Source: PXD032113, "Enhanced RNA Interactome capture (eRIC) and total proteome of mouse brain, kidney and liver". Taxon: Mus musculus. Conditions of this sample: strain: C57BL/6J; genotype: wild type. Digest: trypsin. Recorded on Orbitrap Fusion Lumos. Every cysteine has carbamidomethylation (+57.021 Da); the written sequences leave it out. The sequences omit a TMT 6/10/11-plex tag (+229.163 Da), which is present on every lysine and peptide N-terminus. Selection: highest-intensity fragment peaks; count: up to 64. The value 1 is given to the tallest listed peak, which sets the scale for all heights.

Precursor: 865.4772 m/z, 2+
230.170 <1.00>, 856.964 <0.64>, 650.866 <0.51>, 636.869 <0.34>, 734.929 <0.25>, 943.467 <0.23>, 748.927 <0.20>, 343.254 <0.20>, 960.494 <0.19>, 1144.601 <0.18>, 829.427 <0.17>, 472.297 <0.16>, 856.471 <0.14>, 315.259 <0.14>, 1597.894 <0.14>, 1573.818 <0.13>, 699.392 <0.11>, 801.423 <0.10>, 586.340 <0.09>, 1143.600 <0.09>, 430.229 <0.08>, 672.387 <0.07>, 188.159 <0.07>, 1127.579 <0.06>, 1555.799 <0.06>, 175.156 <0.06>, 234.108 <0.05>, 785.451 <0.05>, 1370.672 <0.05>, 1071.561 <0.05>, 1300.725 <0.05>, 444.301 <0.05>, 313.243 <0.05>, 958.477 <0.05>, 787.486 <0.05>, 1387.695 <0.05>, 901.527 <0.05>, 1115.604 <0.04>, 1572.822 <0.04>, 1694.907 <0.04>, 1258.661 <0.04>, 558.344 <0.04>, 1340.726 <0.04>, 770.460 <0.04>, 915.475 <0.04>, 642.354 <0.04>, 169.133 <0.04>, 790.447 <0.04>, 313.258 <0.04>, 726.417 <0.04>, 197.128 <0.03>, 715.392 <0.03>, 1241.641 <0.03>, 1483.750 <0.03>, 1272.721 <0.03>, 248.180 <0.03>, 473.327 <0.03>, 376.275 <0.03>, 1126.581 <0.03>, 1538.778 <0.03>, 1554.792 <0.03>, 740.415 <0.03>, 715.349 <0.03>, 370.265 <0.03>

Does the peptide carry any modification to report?
Modifications to report: none.

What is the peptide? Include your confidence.
LENNENKPVTN
Probability: 99%

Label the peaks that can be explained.
internal PV-CO at 169.13, internal PV at 197.13, intact tag at 230.17, y2 at 234.11, a1 at 315.26, b1 at 343.25, y4 at 430.23, a2 at 444.30, b2 at 472.30, a3 at 558.34, b3 at 586.34, b7-NH3++ at 642.35, b7++ at 650.87, b8++ at 699.39, internal NENK at 715.39, b9-NH3++ at 740.42, b9++ at 748.93, y5-NH3 at 770.46, y5 at 787.49, b10-H2O++ at 790.45, b5 at 829.43, prec-H2O++ at 856.47, prec-NH3++ at 856.96, y6 at 901.53, a6 at 915.48, b6 at 943.47, y8-NH3 at 1127.58, y9-NH3 at 1241.64, y9 at 1258.66, b7 at 1300.73, y10-NH3 at 1370.67, y10 at 1387.70, b10 at 1597.89

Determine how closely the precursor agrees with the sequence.
The calculated m/z comes out at 865.4779, for an error of -0.8 ppm.

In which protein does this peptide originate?
YTH domain-containing family protein 2 (Ythdf2, Q91YT7), residues 515 to 525.

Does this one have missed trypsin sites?
There are none.